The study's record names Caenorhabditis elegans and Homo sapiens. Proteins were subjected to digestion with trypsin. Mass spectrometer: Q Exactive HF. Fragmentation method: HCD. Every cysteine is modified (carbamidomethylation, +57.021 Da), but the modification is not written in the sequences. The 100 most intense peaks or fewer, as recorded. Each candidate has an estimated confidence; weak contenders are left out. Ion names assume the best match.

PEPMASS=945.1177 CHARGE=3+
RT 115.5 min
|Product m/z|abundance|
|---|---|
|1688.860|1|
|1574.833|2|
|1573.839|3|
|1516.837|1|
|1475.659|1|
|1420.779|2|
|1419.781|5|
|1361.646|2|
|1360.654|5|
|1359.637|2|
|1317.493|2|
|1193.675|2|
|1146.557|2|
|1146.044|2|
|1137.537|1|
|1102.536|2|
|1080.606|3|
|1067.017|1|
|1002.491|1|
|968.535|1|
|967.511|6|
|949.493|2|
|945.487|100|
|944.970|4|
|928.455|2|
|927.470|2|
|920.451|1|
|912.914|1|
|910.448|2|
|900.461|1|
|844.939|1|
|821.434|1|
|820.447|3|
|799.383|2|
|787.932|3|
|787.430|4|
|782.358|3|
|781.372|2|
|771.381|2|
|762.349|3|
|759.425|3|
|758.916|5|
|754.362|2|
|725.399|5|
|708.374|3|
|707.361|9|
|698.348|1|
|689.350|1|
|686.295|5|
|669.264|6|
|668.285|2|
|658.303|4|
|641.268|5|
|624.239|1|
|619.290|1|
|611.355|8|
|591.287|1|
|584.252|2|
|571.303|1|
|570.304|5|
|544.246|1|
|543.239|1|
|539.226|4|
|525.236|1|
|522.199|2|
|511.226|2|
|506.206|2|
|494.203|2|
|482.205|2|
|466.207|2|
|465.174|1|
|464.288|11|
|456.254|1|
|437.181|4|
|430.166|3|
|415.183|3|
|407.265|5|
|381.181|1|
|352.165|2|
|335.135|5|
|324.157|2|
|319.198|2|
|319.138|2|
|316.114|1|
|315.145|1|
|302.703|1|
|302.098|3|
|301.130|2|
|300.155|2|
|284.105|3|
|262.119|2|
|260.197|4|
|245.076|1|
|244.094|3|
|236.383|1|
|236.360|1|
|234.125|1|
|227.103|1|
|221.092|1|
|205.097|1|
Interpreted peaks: 319.198 [y3], 456.254 [y4], 570.304 [y6], 707.361 [y7], 820.447 [y8], 967.511 [y9], 1080.606 [y10], 1193.675 [y11], 1419.781 [y13], 1516.837 [y14], 758.916 [y14(2+)], 1573.839 [y15], 787.430 [y15(2+)], 1688.860 [y16], 844.939 [y16(2+)], 1002.491 [y19(2+)], 1067.017 [y20(2+)], 1102.536 [y21(2+)], 1146.044 [y22(2+)], 300.155 [b3], 415.183 [b4], 543.239 [b5], 1317.493 [b13], 689.350 [y7-H2O], 949.493 [y9-H2O], 900.461 [y17-H2O(2+)], 1137.537 [y22-NH3(2+)], 525.236 [b5-H2O], 302.098 [internal GED], 316.114 [internal AED], 324.157 [internal PPE], 571.303 [y6 isotope], 787.932 [y15(2+) isotope], 1420.779 [y13 isotope], 1574.833 [y15 isotope]
Candidate peptides:
1. IGEDQSAEDAEDGPPELLFIHGGHTAK, 99%
Molecular formula: C122H185N33O45
Calculated mass: 2832.3202 Da
Precursor error: +3.9 ppm
Matched intensity: 24%
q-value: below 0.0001
From protein: Probable histone-binding protein lin-53 (lin-53, P90916)
Species: Caenorhabditis elegans
Observed mass: 2832.331 Da